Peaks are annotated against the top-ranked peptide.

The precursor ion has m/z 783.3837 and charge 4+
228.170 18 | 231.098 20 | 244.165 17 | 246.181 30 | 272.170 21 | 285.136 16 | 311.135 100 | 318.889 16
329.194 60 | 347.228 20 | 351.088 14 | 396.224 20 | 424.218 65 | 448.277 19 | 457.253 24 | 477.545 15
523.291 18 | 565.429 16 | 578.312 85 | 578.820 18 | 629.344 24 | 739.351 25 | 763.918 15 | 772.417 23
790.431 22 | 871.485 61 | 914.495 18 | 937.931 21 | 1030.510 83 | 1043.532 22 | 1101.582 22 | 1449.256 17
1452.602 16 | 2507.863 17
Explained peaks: -
Leading candidate: unidentified

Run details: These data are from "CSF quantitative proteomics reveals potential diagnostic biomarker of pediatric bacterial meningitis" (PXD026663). Species: Homo sapiens. Recorded for this sample: material: cerebrospinal fluid. Peptides were generated by digestion with trypsin. The data come from Q Exactive. Fragments with a clear isotope pattern were recalculated as singly charged ions.